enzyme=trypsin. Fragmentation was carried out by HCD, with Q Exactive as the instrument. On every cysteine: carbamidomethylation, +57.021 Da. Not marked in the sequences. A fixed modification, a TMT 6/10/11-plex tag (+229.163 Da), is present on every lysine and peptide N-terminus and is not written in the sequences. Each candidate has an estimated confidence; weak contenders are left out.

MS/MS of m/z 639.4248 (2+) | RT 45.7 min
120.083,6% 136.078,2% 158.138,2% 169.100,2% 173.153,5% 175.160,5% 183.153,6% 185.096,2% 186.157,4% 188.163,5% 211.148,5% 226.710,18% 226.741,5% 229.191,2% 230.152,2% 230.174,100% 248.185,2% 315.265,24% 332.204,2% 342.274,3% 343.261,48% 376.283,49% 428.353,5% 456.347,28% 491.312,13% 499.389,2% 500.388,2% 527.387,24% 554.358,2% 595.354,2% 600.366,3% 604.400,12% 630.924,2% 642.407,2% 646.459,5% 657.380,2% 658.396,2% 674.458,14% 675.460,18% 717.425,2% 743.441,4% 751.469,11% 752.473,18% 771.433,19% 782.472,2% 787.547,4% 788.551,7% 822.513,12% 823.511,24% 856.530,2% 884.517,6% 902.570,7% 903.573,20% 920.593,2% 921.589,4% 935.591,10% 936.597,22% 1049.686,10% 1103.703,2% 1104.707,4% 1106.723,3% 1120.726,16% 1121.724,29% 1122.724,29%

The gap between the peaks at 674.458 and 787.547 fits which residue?
The gap comes to 113.089. The residue that fits is leucine or isoleucine (L/I), residue mass 113.084.

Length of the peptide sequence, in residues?
Length: 7 residues.

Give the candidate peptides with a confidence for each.
LLAFLDK 99%

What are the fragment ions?
y1: 376.283
y2: 491.312
y3: 604.400
y4: 751.469
y5: 822.513
y6: 935.591
b1: 343.261
b2: 456.347
b3: 527.387
b4: 674.458
b5: 787.547
b6: 902.570
a1: 315.265
a2: 428.353
a3: 499.389
a4: 646.459
LAF internal: 332.204
immonium F: 120.083
whole tag: 230.174

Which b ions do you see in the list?
b1, b2, b3, b4, b5 and b6.

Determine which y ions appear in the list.
y1, y2, y3, y4, y5 and y6.

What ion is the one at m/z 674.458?
You are looking at b4 at m/z 674.458, which corresponds to the first 4 residues (LLAF), charge 1+.

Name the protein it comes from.
Alpha-xylosidase 1 (XYL1, Q9S7Y7), residues 350 to 356 (other genes whose proteins hold it: 1).